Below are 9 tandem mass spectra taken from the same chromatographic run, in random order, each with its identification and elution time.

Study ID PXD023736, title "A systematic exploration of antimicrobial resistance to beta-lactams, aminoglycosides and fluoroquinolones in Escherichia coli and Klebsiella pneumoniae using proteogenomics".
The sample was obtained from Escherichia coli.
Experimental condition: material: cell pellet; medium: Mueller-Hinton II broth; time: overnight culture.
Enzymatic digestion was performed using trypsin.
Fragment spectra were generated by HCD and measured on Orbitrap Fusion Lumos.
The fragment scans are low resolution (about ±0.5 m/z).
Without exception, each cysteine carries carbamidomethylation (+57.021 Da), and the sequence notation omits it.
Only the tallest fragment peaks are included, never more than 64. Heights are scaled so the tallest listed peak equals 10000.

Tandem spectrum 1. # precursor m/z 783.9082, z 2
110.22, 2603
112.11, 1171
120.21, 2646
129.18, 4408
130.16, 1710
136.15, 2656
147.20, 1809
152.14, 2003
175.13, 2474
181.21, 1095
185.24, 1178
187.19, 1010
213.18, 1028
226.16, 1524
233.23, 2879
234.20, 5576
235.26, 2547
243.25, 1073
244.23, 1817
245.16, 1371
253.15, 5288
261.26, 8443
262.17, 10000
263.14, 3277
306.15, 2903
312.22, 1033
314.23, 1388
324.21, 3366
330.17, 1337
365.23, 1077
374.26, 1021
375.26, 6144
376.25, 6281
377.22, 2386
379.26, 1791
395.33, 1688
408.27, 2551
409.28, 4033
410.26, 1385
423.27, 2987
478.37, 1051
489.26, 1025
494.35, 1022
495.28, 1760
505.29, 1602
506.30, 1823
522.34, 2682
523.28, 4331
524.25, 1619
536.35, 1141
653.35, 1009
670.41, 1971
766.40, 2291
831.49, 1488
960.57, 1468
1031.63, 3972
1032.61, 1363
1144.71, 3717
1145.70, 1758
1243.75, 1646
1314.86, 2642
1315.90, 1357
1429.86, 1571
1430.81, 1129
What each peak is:
* 175.13 = y1
* 253.15 = b2
* 306.15 = b3-H2O
* 314.23 = y3-NH3
* 324.21 = b3
* 395.33 = a4
* 423.27 = b4
* 536.35 = b5
* 831.49 = y7
* 960.57 = y8
* 1031.63 = y9
* 1032.61 = y9 isotope
* 1144.71 = y10
* 1145.70 = y10 isotope
* 1243.75 = y11
* 1314.86 = y12
* 1315.90 = y12 isotope
* 1429.86 = y13
* 1430.81 = y13 isotope
Best match: HDAVIAEMQQLGVR
Est. probability: 99%
Other candidates: n/a
Elution time: 38.2 minutes

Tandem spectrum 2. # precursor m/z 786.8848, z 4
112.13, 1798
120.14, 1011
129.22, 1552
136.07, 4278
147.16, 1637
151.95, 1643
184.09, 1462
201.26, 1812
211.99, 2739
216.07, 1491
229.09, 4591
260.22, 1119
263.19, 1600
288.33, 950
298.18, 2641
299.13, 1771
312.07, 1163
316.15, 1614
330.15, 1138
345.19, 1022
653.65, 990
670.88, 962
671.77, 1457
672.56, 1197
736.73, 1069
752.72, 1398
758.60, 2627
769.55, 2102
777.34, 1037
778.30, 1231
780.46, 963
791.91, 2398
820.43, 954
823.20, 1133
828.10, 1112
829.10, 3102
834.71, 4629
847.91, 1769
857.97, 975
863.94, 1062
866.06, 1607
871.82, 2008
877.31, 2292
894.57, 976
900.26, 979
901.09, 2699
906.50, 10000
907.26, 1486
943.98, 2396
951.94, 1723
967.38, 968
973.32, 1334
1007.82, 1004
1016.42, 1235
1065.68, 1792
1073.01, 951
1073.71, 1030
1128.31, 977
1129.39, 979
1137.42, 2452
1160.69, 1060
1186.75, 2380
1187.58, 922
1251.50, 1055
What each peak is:
* 147.16 = y1
* 211.99 = b2-NH3
* 229.09 = b2
* 260.22 = y2
* 298.18 = b3-H2O
* 316.15 = b3
* 758.60 = y18+++
* 834.71 = y20+++
* 847.91 = y13++
* 877.31 = y21+++
* 906.50 = y22+++
* 943.98 = y23+++
* 1016.42 = y16++
* 1073.01 = y17++
* 1137.42 = y18++
* 1186.75 = y19++
* 1251.50 = y20++ or b21-H2O++
Best match: NNSLSQEVQNAQHQREELERENNHLK
Est. probability: 99%
Other candidates: n/a
Elution time: 25.0 minutes

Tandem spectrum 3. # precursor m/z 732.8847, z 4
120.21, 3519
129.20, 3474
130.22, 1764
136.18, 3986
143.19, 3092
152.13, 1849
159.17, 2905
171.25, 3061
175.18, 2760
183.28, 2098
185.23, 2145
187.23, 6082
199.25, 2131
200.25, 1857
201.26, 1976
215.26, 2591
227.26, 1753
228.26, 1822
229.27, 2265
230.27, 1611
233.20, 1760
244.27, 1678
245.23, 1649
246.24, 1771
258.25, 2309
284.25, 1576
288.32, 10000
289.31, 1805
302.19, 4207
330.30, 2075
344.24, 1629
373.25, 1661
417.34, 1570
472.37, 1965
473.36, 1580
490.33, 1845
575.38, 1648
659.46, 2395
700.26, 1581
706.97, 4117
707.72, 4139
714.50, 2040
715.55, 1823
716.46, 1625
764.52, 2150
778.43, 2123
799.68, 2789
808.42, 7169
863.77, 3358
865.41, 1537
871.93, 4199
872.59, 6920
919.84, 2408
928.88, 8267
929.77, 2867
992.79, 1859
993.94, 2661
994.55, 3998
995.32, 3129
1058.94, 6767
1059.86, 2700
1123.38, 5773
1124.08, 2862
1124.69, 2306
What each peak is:
* 143.19 = a2
* 171.25 = b2
* 175.18 = y1
* 284.25 = b3
* 288.32 = y2
* 330.30 = y6++
* 659.46 = y6
* 706.97 = y12++
* 764.52 = y13++
* 808.42 = y14++
* 863.77 = y22+++
* 871.93 = y15++
* 928.88 = y16++
* 1058.94 = y18++
* 1123.38 = y19++
Best match: LGIGEDVEEMLQSDLRLELEGAKDLR
Est. probability: 90%
Other candidates: n/a
Elution time: 75.1 minutes

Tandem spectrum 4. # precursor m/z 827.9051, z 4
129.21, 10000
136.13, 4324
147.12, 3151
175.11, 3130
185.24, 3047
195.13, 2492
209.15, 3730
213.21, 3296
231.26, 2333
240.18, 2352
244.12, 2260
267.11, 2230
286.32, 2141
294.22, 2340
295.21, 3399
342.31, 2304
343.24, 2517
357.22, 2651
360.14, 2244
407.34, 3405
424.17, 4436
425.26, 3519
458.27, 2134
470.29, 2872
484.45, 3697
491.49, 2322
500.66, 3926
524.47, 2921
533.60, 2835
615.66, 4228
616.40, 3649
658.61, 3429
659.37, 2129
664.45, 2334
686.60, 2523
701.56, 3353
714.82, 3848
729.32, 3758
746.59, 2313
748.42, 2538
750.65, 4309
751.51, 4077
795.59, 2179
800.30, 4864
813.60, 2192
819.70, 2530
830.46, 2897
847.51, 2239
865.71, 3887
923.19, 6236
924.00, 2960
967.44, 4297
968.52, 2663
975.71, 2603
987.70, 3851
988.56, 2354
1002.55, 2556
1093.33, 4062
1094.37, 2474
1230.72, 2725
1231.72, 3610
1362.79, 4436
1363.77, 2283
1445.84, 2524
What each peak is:
* 129.21 = a2 or y1-H2O
* 147.12 = y1
* 294.22 = y2
* 407.34 = y3
* 484.45 = b8++
* 686.60 = b12++
* 701.56 = b18+++
* 748.42 = y6
* 750.65 = b13++
* 800.30 = b14++
* 830.46 = b7
* 865.71 = b15++
* 923.19 = b16++
* 967.44 = b8
* 968.52 = b8 isotope
* 975.71 = y8
* 987.70 = b17++
Best match: GVNRHEHHPLHGQVMDEQTMVQDILLM[Oxidation]K
Est. probability: 98%
Other candidates: n/a
Elution time: 48.3 minutes

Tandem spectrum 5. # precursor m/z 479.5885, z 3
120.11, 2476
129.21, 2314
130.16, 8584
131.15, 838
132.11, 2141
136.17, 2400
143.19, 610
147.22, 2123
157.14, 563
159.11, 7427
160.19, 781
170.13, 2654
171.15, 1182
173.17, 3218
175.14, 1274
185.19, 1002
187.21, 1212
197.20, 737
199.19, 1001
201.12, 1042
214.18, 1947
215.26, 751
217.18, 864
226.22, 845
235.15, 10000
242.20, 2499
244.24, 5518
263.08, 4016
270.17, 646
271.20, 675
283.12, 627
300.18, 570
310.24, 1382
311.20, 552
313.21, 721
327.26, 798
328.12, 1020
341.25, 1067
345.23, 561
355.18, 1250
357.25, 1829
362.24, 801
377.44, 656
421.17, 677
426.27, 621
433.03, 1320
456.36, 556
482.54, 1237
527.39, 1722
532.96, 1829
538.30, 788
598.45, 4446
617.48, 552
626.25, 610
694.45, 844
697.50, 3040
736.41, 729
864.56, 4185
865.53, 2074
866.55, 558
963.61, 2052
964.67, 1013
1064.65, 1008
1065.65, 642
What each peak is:
* 129.21 = y1-H2O
* 130.16 = y1-NH3
* 136.17 = imm. Y
* 147.22 = y1
* 159.11 = imm. W
* 310.24 = y2
* 345.23 = a2
* 355.18 = b2-H2O
* 433.03 = y7++
* 456.36 = b3-H2O
* 482.54 = y8++
* 532.96 = y9++
* 538.30 = y4
* 626.25 = y10++
* 694.45 = y5
* 864.56 = y7
* 865.53 = y7 isotope
* 963.61 = y8
* 964.67 = y8 isotope
* 1064.65 = y9
* 1065.65 = y9 isotope
Best match: WWTVGIRPMYK
Est. probability: 99%
Other candidates: n/a
Elution time: 42.8 minutes

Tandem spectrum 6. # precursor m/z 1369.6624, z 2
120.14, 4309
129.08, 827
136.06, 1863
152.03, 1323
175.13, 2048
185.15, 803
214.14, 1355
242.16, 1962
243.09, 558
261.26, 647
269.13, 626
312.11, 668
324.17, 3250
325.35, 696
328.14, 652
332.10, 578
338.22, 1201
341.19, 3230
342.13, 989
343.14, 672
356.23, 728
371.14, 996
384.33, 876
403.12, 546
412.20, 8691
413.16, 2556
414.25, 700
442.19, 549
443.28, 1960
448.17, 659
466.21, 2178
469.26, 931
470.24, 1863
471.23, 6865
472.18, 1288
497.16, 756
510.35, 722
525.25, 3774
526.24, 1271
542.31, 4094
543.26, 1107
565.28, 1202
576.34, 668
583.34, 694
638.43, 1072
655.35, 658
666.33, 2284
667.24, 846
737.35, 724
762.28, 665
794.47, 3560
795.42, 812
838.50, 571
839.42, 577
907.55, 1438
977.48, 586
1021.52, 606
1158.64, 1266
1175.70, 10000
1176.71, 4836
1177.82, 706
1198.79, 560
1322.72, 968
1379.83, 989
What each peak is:
* 120.14 = imm. F
* 136.06 = imm. Y
* 175.13 = y1
* 324.17 = b3
* 338.22 = y2
* 443.28 = a4
* 448.17 = y3-H2O
* 466.21 = y3
* 471.23 = b4
* 472.18 = b4 isotope
* 525.25 = b5-NH3
* 526.24 = b5-NH3 isotope
* 542.31 = b5
* 543.26 = b5 isotope
* 565.28 = y4
* 638.43 = b6-NH3
* 655.35 = b6
* 666.33 = y5
* 667.24 = y5 isotope
* 737.35 = y6
* 794.47 = y7
* 795.42 = y7 isotope
* 907.55 = y8
* 1021.52 = y9
* 1158.64 = y11-NH3
* 1175.70 = y11
* 1176.71 = y11 isotope
* 1322.72 = y12
* 1379.83 = y13
Best match: [Gln->pyro-Glu]-QVLFALSSDDGDQGFPGNLGATVQYR
Est. probability: 99%
Other candidates: n/a
Elution time: 84.7 minutes

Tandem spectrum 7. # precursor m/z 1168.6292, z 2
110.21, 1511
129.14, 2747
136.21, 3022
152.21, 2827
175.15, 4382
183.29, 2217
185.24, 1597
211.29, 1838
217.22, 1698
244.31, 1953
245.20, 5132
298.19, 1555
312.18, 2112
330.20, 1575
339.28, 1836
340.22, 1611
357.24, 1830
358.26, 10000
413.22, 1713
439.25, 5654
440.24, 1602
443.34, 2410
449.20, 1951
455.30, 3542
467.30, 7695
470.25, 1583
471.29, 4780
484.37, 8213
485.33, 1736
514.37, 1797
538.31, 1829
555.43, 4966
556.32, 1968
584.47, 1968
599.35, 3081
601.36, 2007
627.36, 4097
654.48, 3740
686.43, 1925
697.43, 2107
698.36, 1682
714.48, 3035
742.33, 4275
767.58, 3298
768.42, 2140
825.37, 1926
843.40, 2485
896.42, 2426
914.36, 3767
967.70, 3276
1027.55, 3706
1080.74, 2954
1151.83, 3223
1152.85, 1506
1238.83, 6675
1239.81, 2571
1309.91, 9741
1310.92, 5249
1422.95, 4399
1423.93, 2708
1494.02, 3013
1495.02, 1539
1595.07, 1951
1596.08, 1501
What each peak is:
* 110.21 = imm. H
* 129.14 = b2
* 175.15 = y1
* 245.20 = a4
* 312.18 = b5-H2O
* 330.20 = b5
* 439.25 = a6
* 449.20 = b6-H2O
* 467.30 = b6
* 484.37 = y4
* 485.33 = y4 isotope
* 538.31 = y5-NH3
* 555.43 = y5
* 556.32 = y5 isotope
* 599.35 = a7
* 627.36 = b7
* 654.48 = y6
* 742.33 = b8
* 767.58 = y7
* 768.42 = y7 isotope
* 825.37 = b9-H2O
* 843.40 = b9
* 896.42 = b10-H2O
* 914.36 = b10
* 967.70 = y9
* 1027.55 = b11
* 1080.74 = y10
* 1151.83 = y11
* 1152.85 = y11 isotope
* 1238.83 = y12
* 1239.81 = y12 isotope
* 1309.91 = y13
* 1310.92 = y13 isotope
* 1422.95 = y14
* 1423.93 = y14 isotope
* 1494.02 = y15
* 1495.02 = y15 isotope
* 1595.07 = y16
* 1596.08 = y16 isotope
Best match: GASGGHCDTAIASALSIIVAPLVR
Est. probability: 99%
Other candidates: n/a
Elution time: 72.1 minutes

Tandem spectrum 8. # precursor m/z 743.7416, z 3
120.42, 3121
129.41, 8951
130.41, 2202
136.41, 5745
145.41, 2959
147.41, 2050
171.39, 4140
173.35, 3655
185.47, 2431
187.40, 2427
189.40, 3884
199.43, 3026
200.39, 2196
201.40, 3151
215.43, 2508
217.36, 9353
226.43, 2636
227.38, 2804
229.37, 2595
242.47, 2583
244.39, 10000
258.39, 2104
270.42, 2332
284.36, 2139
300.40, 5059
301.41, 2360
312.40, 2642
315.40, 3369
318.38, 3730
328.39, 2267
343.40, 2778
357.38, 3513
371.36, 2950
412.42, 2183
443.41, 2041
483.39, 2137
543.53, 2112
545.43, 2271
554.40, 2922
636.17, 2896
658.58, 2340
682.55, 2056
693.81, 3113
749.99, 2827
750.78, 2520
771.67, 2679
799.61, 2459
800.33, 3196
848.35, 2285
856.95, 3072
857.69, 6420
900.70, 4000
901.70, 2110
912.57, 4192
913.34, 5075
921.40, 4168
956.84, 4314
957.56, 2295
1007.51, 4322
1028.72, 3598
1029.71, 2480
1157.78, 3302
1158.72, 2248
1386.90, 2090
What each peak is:
* 318.38 = b3
* 371.36 = y3-H2O or b4-H2O
* 545.43 = y4
* 636.17 = y10++
* 658.58 = y5
* 693.81 = y11++
* 749.99 = y12++
* 771.67 = y6
* 799.61 = y13++
* 848.35 = y14-H2O++
* 856.95 = y14++
* 900.70 = y7
* 901.70 = y7 isotope
* 921.40 = y15++ or b16++
* 956.84 = y16++
* 1007.51 = y17++
* 1028.72 = y8
* 1029.71 = y8 isotope
* 1157.78 = y9
* 1158.72 = y9 isotope
Best match: TDTAQDVLDIEKEILRIEK
Est. probability: 90%
Other candidates: n/a
Elution time: 62.3 minutes

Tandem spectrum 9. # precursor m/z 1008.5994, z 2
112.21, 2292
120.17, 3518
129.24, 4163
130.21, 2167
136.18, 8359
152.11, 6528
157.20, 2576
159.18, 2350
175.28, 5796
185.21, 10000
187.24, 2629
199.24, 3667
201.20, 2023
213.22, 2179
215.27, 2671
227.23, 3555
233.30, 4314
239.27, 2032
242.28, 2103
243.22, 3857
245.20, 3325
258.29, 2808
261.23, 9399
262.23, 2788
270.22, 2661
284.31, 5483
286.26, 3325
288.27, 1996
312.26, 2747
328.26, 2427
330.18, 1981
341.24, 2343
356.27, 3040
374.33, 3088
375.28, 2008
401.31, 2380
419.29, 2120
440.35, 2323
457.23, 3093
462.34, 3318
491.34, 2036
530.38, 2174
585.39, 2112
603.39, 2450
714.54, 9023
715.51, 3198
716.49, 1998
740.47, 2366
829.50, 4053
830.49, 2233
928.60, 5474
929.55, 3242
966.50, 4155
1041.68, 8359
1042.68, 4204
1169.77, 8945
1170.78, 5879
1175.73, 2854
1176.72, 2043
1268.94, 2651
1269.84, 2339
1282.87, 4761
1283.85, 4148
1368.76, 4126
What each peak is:
* 136.18 = imm. Y
* 157.20 = a2 or y1-H2O
* 175.28 = y1
* 185.21 = b2
* 270.22 = y2-H2O
* 284.31 = b3
* 288.27 = y2
* 419.29 = a4
* 530.38 = y4
* 585.39 = y10++
* 603.39 = b6-H2O
* 714.54 = y6
* 715.51 = y6 isotope
* 829.50 = y7
* 830.49 = y7 isotope
* 928.60 = y8
* 929.55 = y8 isotope
* 1041.68 = y9
* 1042.68 = y9 isotope
* 1169.77 = y10
* 1170.78 = y10 isotope
* 1282.87 = y11
* 1283.85 = y11 isotope
Best match: IAVYSSLIKLVDAINQLR
Est. probability: 99%
Other candidates: n/a
Elution time: 81.0 minutes